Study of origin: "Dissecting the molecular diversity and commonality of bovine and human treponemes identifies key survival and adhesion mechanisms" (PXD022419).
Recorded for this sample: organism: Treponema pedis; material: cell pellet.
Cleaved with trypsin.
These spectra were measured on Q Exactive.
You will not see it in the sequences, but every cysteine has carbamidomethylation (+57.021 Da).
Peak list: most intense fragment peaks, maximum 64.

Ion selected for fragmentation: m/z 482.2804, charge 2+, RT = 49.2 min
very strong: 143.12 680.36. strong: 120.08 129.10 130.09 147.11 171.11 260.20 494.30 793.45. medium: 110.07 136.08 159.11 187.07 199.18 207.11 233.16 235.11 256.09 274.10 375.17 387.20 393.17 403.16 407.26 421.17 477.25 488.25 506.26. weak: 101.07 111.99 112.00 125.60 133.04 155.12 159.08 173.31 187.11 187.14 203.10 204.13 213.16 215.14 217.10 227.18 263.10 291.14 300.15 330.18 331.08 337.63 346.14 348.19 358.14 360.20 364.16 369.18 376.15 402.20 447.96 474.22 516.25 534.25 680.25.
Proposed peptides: {"GLLGESFIK": "99%"}
Mods: none; Elemental formula: C45H74N10O13; Theoretical neutral mass: 962.5437 Da; Precursor mass error: +2.7 ppm; Explained intensity: 75%; Protein: LD-carboxypeptidase (TPE_1744, S6A0J7); Protein positions: 13-21; Order not shown by the fragments: G1-L2, G4-E5
Interpreted peaks: 143.12 = a2; 680.36 = y6; 120.08 = Imm-F; 171.11 = b2; 147.11 = y1; 793.45 = y7; 260.20 = y2; 494.30 = y4; 130.09 = y1-17; 129.10 = y1-18; 274.10 = int(GES); 235.11 = int(SF); 256.09 = int(GES-18); 187.07 = int(GE); 207.11 = int(SF-28); 407.26 = y3; 421.17 = int(GESF); 199.18 = int(LL-28); 217.10 = int(SF-18); 227.18 = int(LL); 330.18 = int(SFI-18); 159.08 = int(GE-28); 300.15 = int(LGE); 348.19 = int(SFI)